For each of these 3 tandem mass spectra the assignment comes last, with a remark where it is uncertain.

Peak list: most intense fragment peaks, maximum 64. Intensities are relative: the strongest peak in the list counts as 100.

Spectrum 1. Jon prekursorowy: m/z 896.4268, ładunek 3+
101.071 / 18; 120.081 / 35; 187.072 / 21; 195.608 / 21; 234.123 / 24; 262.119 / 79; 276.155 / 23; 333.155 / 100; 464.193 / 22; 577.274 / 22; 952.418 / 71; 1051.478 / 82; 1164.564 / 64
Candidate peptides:
* NFAM[Oxidation]IGLGC[Carbamidomethyl]GEGGEIIVTDMDTIEK at M+1 (0.90)
Elemental formula: C113H184N28O41S3 | Theoretical neutral mass: 2685.2336 Da | Share of listed intensity explained: 86% | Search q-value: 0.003 | Order taken from the database: N1-F2, M4-I15, T18-I23, E24-K25
Annotated peaks: 276.16 = y2+ | 952.42 = y8+ | 1051.48 = y9+ | 1164.56 = y10+ | 262.12 = b2+ | 333.16 = b3+ | 234.12 = a2+ | 187.07 = int GE | 120.08 = F immonium

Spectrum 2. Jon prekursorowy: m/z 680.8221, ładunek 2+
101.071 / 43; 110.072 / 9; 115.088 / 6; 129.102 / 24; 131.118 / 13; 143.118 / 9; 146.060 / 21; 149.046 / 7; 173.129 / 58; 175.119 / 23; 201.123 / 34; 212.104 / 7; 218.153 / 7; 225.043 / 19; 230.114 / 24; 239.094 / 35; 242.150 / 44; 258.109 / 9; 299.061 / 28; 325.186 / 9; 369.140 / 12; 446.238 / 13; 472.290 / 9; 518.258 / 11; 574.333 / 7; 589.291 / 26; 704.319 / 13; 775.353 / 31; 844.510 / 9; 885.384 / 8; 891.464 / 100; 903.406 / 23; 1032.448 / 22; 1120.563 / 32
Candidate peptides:
* SLQEQADAAEE[Methyl]R (0.45)
* SLQEQADAAE[Methyl]ER (0.45)
Annotated peaks, assuming the first: 175.12 = y1+ | 518.26 = y4+ | 589.29 = y5+ | 704.32 = y6+ | 775.35 = y7+ | 903.41 = y8+ | 1032.45 = y9+ | 201.12 = b2+ | 173.13 = a2+ | 258.11 = int ADA | 101.07 = Q immonium

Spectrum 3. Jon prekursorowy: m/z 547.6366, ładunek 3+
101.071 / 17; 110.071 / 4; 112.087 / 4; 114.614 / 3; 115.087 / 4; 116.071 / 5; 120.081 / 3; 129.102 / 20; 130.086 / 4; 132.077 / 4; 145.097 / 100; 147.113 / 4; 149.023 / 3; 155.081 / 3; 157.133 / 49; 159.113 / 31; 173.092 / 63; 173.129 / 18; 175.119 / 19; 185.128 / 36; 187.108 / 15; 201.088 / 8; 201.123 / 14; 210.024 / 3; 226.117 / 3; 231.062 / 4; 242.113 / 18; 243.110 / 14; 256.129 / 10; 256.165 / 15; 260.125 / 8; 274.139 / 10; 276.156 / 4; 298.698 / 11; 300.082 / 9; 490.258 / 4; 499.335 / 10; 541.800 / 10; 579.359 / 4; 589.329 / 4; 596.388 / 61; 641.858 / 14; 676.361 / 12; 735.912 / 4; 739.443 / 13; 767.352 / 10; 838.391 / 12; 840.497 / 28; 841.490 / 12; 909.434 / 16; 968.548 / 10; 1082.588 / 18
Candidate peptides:
* TASVSINQTE[Methyl]PPKVR (0.90)
Elemental formula: C70H121N21O24 | Theoretical neutral mass: 1639.8893 Da | Share of listed intensity explained: 67% | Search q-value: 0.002 | Order taken from the database: T1-A2, S5-I6, P12-V14
Annotated peaks: 175.12 = y1+ | 499.34 = y4+ | 596.39 = y5+ | 298.70 = y5++ | 739.44 = y6+ | 840.50 = y7+ | 968.55 = y8+ | 1082.59 = y9+ | 541.80 = y9++ | 641.86 = y11++ | 173.09 = b2+ | 260.13 = b3+ | 579.36 = y5-NH3+ | 155.08 = b2-H2O+ | 242.11 = b3-H2O+ | 145.10 = a2+ | 159.11 = int SV-CO | 173.13 = int SI-CO | 187.11 = int SV | 201.12 = int SI | 243.11 = int NQ | 256.13 = int SVS-H2O | 274.14 = int SVS | 101.07 = Q immonium | 112.09 = R-NH3 immonium

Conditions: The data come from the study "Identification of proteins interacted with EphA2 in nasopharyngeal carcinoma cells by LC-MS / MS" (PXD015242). The specimen is from Homo sapiens. The study sought proteins that interact with the receptor tyrosine kinase EphA2 in nasopharyngeal carcinoma cells. EphA2 complexes were co-immunoprecipitated from 5-8F cell lysates, resolved by SDS-PAGE, and the whole lane was cut into bands of different molecular weight; each band was analysed by LC-MS/MS in three replicates. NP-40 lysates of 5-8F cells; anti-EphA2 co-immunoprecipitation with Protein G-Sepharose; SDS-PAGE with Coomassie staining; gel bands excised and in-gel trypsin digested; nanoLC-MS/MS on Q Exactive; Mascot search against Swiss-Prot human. Proteolysis was carried out with trypsin. Fragmentation was carried out by HCD, with Q Exactive as the instrument.